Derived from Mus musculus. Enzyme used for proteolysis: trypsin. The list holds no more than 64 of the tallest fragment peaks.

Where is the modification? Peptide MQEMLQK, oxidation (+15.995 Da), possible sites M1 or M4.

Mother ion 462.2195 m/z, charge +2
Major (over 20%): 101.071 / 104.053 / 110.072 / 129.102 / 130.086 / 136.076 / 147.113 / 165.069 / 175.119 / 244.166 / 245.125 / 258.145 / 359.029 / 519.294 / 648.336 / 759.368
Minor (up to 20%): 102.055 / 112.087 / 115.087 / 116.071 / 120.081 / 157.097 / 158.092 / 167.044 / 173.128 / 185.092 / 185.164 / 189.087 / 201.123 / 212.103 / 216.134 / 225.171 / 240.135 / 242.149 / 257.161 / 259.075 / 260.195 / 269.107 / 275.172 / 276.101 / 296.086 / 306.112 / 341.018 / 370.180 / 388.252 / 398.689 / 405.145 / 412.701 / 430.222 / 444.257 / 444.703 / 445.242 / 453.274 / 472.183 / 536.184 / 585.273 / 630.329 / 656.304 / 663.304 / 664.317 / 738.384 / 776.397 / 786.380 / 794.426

Looking at b_2 at 276.101, y_4 at 519.294 and y_5 at 648.336, the match is with M1, not with M4. The site is M1: M(ox)QEMLQK.

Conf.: 99%
Identified fragments: {"y_1": 147.11, "y_2": 275.17, "y_3": 388.25, "y_4": 519.29, "y_5": 648.34, "y_6": 776.40, "b_2": 276.10, "b_3": 405.15, "b_4": 536.18, "y_1-H2O": 129.10, "y_1-NH3": 130.09, "y_2-H2O": 257.16, "y_2-NH3": 258.15, "y_5-H2O": 630.33, "y_6-NH3": 759.37, "b_2-CH4SO": 212.10, "b_2-NH3": 259.08, "b_4-CH4SO": 472.18, "b_5-CH4SO": 585.27, "parent-CH4SO++": 430.22, "immonium Q": 101.07, "immonium E": 102.06, "immonium M": 104.05}